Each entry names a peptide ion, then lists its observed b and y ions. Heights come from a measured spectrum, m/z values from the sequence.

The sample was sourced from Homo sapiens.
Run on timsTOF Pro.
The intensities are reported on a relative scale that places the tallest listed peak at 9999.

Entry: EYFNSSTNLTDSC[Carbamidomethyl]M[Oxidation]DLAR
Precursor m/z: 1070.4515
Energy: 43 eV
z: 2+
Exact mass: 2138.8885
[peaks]
246.156 [5864] [y2];
440.182 [4799] [b3];
474.267 [9999] [y4];
641.257 [5331] [b5];
781.333 [3601] [y6];
868.365 [4399] [y7];
983.392 [1333] [y8];
1056.463 [6401] [b9];
1084.440 [7333] [y9];
1311.567 [3332] [y11]

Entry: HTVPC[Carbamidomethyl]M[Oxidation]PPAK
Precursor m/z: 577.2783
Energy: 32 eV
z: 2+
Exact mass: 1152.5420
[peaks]
239.114 [6581] [b2];
315.203 [8734] [y3];
338.182 [9999] [b3];
412.255 [3164] [y4];
559.291 [7089] [y5];
595.266 [4050] [b5];
719.321 [2785] [y6];
742.301 [3291] [b6];
816.374 [8734] [y7];
915.443 [6581] [y8];
1016.490 [6074] [y9]

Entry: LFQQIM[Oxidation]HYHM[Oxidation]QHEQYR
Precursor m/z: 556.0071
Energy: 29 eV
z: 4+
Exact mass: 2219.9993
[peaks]
338.182 [5580] [y2];
389.218 [7558] [b3];
466.241 [2673] [y3];
504.222 [7792] [y7^2];
517.277 [9999] [b4];
572.751 [8139] [y8^2];
595.283 [2325] [y4];
630.361 [7792] [b5];
681.310 [6860] [b10^2];
722.812 [6161] [y10^2];
732.342 [5346] [y5];
777.396 [4419] [b6];
796.330 [7675] [y11^2];
852.872 [5698] [y12^2];
860.401 [5234] [y6];
1007.436 [4768] [y7]

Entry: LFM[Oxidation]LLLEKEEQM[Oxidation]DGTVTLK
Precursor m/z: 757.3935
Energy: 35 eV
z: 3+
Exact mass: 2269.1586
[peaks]
260.197 [3000] [y2];
261.160 [833] [b2];
361.245 [4333] [y3];
408.195 [9999] [b3];
460.313 [2250] [y4];
521.279 [7250] [b4];
561.361 [6830] [y5];
618.382 [5580] [y6];
634.363 [3667] [b5];
695.868 [3999] [b11^2];
697.845 [1833] [y12^2];
733.409 [3249] [y7];
747.447 [3999] [b6];
762.367 [7167] [y13^2];
818.909 [9750] [y14^2];
855.410 [917] [b14^2];
875.451 [9081] [y15^2];
876.490 [3332] [b7];
880.444 [3916] [y8];
931.993 [5414] [y16^2];
1005.510 [7167] [y17^2];
1005.992 [2500] [b17^2];
1008.503 [4084] [y9];
1062.534 [5580] [b18^2];
1137.546 [833] [y10]

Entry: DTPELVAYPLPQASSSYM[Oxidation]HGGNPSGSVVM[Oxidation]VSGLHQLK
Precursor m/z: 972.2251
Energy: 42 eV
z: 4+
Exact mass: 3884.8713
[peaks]
388.255 [3454] [y3];
443.177 [6908] [b4];
514.781 [2849] [y9^2];
525.314 [2666] [y4];
556.261 [9999] [b5];
564.316 [4848] [y10^2];
638.398 [4121] [y5];
655.330 [5151] [b6];
657.366 [2424] [y12^2];
685.877 [2303] [y13^2];
695.420 [3879] [y6];
726.367 [7695] [b7];
729.393 [2303] [y14^2];
777.919 [4606] [y15^2];
782.452 [1817] [y7];
881.520 [2788] [y8];
889.430 [3393] [b8];
891.962 [3029] [y18^2];
960.491 [5092] [y19^2];
1028.556 [2181] [y9];
1034.009 [2968] [y20^2];
1109.510 [3152] [b21^2];
1127.624 [1576] [y10];
1159.057 [3454] [y22^2];
1202.573 [1515] [y23^2];
1246.089 [2788] [y24^2];
1281.607 [1394] [y25^2];
1345.637 [3576] [y26^2];
1394.163 [3757] [y27^2];
1450.705 [2849] [y28^2];
1499.231 [1817] [y29^2];
1503.186 [2849] [b29^2];
1554.831 [788] [y15];
1580.763 [666] [y30^2]